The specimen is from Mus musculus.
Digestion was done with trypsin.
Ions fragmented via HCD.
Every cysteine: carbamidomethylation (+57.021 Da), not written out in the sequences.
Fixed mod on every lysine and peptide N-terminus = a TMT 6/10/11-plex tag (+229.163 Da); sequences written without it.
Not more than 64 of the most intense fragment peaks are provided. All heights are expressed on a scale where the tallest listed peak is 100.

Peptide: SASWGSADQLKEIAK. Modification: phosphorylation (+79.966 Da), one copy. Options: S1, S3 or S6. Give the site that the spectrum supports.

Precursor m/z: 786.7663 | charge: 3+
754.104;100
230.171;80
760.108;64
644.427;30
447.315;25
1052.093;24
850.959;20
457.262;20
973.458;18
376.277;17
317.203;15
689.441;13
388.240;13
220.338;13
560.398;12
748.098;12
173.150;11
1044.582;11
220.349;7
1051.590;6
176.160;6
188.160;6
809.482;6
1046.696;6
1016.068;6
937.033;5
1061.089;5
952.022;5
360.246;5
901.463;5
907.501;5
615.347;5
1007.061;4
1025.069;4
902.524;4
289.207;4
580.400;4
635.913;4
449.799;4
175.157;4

The site is S3: SAS(ph)WGSADQLKEIAK. The fragment evidence, b1 at 317.203 and b2 at 388.240, agrees with S3 but not with S1. On the basis of y11++ at 809.482 and y12++ at 902.524, the site that fits is S3, not S6.

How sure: 98%
Identified fragments: prec-H3PO4+++ 754.104 | cleaved tag 230.171 | y7++ 644.427 | y2 447.315 | b12-H3PO4++ 850.959 | b3-H3PO4 457.262 | b8-H3PO4 973.458 | y1 376.277 | b1 317.203 | y4 689.441 | b2 388.240 | y3 560.398 | y11++ 809.482 | y5 1046.696 | y13-H3PO4++ 937.033 | a2 360.246 | b13-H3PO4++ 907.501 | y12++ 902.524 | a1 289.207 | y6++ 580.400 | y7-NH3++ 635.913